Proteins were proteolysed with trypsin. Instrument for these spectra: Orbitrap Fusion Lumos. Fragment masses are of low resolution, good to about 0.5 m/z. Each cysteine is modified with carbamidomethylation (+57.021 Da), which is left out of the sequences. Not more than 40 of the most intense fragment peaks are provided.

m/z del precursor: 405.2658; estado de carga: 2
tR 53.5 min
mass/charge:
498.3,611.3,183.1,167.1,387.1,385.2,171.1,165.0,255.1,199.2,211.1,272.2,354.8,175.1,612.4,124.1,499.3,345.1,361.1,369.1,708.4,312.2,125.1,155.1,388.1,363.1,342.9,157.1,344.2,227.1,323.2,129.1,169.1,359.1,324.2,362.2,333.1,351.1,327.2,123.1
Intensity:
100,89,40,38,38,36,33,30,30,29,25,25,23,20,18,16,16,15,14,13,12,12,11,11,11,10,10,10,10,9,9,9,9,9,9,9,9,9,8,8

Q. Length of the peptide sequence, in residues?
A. It has 7 residues.

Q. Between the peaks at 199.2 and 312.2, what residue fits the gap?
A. For a gap of 113.0, the match is leucine or isoleucine (L/I), with residue mass 113.1.

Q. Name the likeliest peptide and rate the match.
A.
  TPLIIPR [0.99]

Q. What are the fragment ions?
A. 157.1 (y1-18), 171.1 (a2), 175.1 (y1), 199.2 (b2), 255.1 (y2-17), 272.2 (y2), 312.2 (b3), 354.8 (y6^2+), 385.2 (y3), 498.3 (y4), 499.3 (y4 isotope), 611.3 (y5), 612.4 (y5 isotope), 708.4 (y6)

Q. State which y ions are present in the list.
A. y1, y2, y3, y4, y5 and y6.

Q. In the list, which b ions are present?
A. b2 and b3.